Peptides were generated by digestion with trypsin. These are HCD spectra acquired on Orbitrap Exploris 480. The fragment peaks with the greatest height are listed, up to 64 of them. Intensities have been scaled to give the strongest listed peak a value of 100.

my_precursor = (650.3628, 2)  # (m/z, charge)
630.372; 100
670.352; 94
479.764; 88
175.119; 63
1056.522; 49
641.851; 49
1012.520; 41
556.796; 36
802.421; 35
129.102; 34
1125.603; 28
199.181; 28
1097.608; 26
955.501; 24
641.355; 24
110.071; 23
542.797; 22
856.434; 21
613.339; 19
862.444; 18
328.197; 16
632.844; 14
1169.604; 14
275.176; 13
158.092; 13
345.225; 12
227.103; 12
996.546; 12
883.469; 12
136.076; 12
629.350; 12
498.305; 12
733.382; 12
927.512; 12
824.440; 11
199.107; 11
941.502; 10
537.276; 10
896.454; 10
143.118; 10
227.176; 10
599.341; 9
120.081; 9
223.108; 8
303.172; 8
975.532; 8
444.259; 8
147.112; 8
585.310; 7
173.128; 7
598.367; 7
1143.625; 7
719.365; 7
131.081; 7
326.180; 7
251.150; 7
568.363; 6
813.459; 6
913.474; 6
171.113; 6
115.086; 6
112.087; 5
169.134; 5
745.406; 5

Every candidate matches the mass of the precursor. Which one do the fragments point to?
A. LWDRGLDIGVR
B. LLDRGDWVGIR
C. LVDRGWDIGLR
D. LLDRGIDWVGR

Pick B, LLDRGDWVGIR. Matches (b and y ions) = 3 for A, 14 for B, 5 for C and 8 for D.

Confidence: 99%
Matched peaks: {"112.087": "imm R-NH3", "143.118": "internal GI-CO", "158.092": "y1-NH3", "171.113": "internal GI", "175.119": "y1", "199.181": "a2", "227.176": "b2", "328.197": "y3-NH3", "345.225": "y3", "479.764": "y8 2+", "498.305": "b4", "537.276": "y9 2+", "585.310": "y10-NH3 2+", "630.372": "y5", "641.355": "precursor-H2O 2+", "641.851": "precursor-NH3 2+", "670.352": "b6", "745.406": "y6", "802.421": "y7", "856.434": "b7", "927.512": "a8", "941.502": "y8-NH3", "955.501": "b8", "1012.520": "b9", "1056.522": "y9-NH3", "1097.608": "a10", "1125.603": "b10", "1169.604": "y10-NH3"}